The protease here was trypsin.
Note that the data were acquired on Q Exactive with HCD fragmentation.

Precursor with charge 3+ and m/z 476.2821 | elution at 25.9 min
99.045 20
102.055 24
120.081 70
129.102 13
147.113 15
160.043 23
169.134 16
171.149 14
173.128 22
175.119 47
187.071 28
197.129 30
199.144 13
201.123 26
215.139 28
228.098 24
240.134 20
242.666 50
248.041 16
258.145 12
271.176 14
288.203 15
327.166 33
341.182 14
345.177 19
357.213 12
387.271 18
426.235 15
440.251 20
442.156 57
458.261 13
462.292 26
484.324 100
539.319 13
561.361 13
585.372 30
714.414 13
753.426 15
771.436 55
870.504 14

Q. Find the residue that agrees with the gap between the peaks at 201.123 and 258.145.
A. Gap: 57.022 | Match: glycine (G) | Residue mass: 57.021

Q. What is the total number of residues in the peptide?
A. It has 14 residues.

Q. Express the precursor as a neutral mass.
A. The m/z less the proton mass (1.00728), all multiplied by 3, is 1425.824 Da.

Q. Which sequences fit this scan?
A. LSGTVVVGETPVLR
Estimated confidence: almost certain, 99%
Alternatives: none

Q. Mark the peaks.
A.
102.06: imm E
169.13: int(PV-CO)
171.15: int(VV-CO)
173.13: a_2
175.12: y_1
187.07: int(GE)
197.13: int(PV)
199.14: int(VV)
201.12: b_2
240.13: b_3-H2O
242.67: y_4²⁺
258.15: b_3
271.18: y_2-NH3
288.20: y_2
341.18: b_4-H2O
345.18: int(SGTV)
357.21: int(GTVV)
387.27: y_3
440.25: b_5-H2O
458.26: b_5
484.32: y_4
539.32: b_6-H2O
585.37: y_5
714.41: y_6
753.43: y_7-H2O
771.44: y_7
870.50: y_8